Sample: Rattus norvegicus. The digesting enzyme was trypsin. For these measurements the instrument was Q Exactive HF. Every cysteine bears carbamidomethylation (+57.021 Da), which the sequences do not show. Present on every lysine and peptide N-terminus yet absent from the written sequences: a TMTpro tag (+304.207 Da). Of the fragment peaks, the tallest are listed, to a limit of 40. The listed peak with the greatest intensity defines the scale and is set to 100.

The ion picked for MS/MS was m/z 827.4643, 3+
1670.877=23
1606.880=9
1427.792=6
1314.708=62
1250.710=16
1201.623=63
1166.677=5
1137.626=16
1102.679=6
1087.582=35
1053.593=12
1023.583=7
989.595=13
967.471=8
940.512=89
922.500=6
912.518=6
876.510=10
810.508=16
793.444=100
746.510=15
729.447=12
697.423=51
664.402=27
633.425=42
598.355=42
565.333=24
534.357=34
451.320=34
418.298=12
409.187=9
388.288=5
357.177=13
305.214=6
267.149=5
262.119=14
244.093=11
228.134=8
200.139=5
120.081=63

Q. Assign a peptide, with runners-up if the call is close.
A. LM(+15.99)VEFFNILNEIVM(+15.99)K [0.99]

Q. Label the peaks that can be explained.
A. 120.081 (Imm-F), 200.139 (internal-NI-CO), 228.134 (internal-NI), 244.093 (internal-NE), 262.119 (internal-FN), 305.214 (whole tag), 357.177 (internal-LNE), 409.187 (internal-FFN), 418.298 (b1), 451.320 (y1), 534.357 (y2-CH4SO), 565.333 (b2), 598.355 (y2), 633.425 (y3-CH4SO), 664.402 (b3), 697.423 (y3), 729.447 (b4-CH4SO), 746.510 (y4-CH4SO), 793.444 (b4), 810.508 (y4), 876.510 (b5-CH4SO), 912.518 (a5), 922.500 (b5-H2O), 940.512 (b5), 989.595 (y6-CH4SO), 1023.583 (b6-CH4SO), 1053.593 (y6), 1087.582 (b6), 1102.679 (y7-CH4SO), 1137.626 (b7-CH4SO), 1166.677 (y7), 1201.623 (b7), 1250.710 (b8-CH4SO), 1314.708 (b8), 1427.792 (b9), 1606.880 (b11-CH4SO), 1670.877 (b11)

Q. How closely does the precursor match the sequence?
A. The calculated m/z is 827.4645, so the error is -0.2 ppm.

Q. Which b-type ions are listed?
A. b1, b2, b3, b4, b5, b6, b7, b8, b9 and b11.

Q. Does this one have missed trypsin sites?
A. No missed sites.

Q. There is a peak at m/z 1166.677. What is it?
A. m/z 1166.677 is due to y7, that is, the last 7 residues (LNEIVMK), charge 1+.